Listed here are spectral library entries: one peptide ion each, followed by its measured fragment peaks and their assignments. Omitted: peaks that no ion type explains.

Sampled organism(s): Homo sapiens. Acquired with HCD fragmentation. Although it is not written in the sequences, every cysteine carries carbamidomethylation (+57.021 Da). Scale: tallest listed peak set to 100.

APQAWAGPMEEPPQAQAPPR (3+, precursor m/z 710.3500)
[
(175.120,4) y1
(226.120,9) int(PQ)
(241.083,2) int(EE-18)
(259.093,2) int(EE)
(297.157,9) b3
(323.173,6) int(PPQ)
(352.199,3) y3-17
(358.145,3) int(PME)
(368.196,6) b4
(369.227,19) y3
(394.211,3) int(PPQA)
(415.166,2) int(GPME)
(424.227,2) y8-17^2+
(432.740,17) y8^2+
(440.263,11) y4
(481.266,100) y9^2+
(483.236,3) int(PQAW)
(487.189,3) int(PMEE)
(522.269,3) int(PPQAQ)
(526.278,7) a5
(554.275,13) b5
(568.323,9) y5
(593.307,4) int(PPQAQA)
(625.313,11) b6
(639.360,14) y6
(682.334,13) b7
(750.386,3) y7-17
(767.421,7) y7
(864.472,32) y8
(910.428,5) b9
(961.525,36) y9
(1039.474,7) b10
(1090.565,3) y10
(1150.505,2) b11-18
(1168.515,13) b11
]
Reliability: 0.99